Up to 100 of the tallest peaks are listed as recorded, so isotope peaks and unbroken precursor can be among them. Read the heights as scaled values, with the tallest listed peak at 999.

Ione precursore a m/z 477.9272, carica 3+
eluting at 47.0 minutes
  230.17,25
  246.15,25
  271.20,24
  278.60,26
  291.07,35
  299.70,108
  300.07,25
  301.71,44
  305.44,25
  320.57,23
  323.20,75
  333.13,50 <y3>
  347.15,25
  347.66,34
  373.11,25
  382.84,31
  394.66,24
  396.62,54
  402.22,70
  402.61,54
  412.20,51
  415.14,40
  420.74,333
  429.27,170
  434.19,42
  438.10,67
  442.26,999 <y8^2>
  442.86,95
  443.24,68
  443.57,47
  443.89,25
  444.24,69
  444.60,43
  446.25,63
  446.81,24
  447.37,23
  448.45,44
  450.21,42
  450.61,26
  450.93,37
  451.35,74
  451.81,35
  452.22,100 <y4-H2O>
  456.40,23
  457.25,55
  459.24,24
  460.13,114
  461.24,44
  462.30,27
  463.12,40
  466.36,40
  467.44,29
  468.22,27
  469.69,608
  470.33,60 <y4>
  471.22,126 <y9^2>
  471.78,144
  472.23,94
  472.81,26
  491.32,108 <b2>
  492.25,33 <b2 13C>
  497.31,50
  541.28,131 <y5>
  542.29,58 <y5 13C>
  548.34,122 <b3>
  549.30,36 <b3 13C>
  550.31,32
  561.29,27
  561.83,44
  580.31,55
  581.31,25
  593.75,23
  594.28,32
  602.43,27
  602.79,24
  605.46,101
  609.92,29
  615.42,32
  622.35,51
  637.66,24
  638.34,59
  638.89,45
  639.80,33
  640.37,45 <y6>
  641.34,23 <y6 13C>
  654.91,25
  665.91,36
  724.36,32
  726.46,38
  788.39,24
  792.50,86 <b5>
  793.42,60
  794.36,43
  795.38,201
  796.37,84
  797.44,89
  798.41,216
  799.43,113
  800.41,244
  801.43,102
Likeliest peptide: (tmtpro)-ADGPFVAHSAR (0.99)
Modifications: a TMTpro tag on the N-terminus
Chemical formula: C57[13C]7H99N17[15N]2O18
Calculated monoisotopic mass: 1430.7591 Da
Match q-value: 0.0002
Protein match: Methyltransferase type 11 domain-containing protein (KY5_5148, A0A291QF76)
Residues the ladder does not order: A1-D2, P4-F5, S9-R11

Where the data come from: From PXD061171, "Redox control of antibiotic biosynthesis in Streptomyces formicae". Sample source (organism): Streptomyces formicae. Sample details: material: whole-cell biomass; medium: SFM agar; time: 5 days growth. The protease used was trypsin. Instrument and fragmentation method: Orbitrap Eclipse, CID. MS2 resolution: low (0.5 m/z tolerance).